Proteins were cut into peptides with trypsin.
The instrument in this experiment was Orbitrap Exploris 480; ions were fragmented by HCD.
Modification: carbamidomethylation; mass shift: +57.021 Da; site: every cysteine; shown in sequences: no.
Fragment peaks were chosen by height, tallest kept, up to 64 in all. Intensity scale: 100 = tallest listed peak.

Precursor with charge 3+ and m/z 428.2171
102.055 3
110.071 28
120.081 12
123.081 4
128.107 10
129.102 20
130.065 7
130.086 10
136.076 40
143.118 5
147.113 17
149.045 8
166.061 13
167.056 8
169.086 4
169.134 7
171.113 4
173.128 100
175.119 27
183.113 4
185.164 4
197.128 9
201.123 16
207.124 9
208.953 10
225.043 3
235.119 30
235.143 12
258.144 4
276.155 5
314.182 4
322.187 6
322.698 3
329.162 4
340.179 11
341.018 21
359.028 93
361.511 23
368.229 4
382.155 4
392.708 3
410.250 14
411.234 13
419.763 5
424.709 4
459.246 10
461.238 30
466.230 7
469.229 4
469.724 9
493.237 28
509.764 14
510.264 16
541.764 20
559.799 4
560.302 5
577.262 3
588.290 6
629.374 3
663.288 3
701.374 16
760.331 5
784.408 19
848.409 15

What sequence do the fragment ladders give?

For precursor m/z 428.2171 and charge 3+: neutral mass 1281.629 Da.

Starting from water plus a proton (19.018), the y series reads from the C-terminus:
y1 175.119: +156.101 = R
y2 322.187: +147.068 = F
y3 459.246: +137.059 = H
y4 588.290: +129.044 = E
y5 701.374: +113.084 = L/I
y6 848.409: +147.035 = M(+15.99)
Last y ion to whole peptide (MH+): 434.23 = an open gap

These steps get as far as {434.23}M(ox)LEHFR, leaving the gaps open. Read L as L or I.

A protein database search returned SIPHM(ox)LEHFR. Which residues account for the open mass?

SIPH accounts for the 434.23 gap (calc. 434.228).
Calculated mass 1281.629 Da; observed 1281.629 Da.

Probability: 99%
What each peak is: imm(E) at 102.055 | imm(H) at 110.071 | imm(F) at 120.081 | a(2)+ at 173.128 | y(1)+ at 175.119 | b(2)-H2O+ at 183.113 | b(2)+ at 201.123 | y(2)+ at 322.187 | y(7)+++ at 329.162 | y(8)+++ at 361.511 | int. PHM(ox) at 382.155 | y(6)-CH4SO++ at 392.708 | y(6)++ at 424.709 | y(3)+ at 459.246 | y(7)-CH4SO++ at 461.238 | y(7)++ at 493.237 | y(8)-CH4SO++ at 509.764 | y(8)-CH4SO++ M+1 at 510.264 | y(8)++ at 541.764 | y(4)+ at 588.290 | y(5)+ at 701.374 | y(6)-CH4SO+ at 784.408 | y(6)+ at 848.409